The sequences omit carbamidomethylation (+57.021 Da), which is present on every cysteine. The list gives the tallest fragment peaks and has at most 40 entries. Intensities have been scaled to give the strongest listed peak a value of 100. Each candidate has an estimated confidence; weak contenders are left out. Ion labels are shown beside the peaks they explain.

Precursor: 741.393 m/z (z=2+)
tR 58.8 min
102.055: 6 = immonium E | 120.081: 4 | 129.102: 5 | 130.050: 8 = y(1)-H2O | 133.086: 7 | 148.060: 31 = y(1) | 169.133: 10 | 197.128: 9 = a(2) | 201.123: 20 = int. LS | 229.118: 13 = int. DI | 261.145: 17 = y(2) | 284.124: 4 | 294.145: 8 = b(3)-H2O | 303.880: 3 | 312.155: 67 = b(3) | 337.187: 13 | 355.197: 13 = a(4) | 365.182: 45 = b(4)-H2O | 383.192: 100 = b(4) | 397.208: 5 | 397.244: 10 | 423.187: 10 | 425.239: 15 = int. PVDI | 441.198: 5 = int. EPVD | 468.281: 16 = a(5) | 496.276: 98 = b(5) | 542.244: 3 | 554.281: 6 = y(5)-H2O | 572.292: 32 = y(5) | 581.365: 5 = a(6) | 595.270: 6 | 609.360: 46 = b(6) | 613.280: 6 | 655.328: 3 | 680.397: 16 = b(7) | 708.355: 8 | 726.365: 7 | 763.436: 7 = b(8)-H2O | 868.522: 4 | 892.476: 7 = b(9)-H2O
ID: [-17.0265]-QLSALIATEPVDIE [0.99]
Monoisotopic mass: 1480.7661 Da
Backbone bonds with an ion: 8 of 13
From protein: Coiled-coil domain-containing protein 91 (CCDC91, Q7Z6B0)
Protein's organism: Homo sapiens

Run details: Source organism: Homo sapiens. Experimental condition: material: right atrium biopsy; clinical group: mitral valve regurgitation; fraction: 7. Digestion enzyme: trypsin. Instrument = Q Exactive; fragmentation = HCD.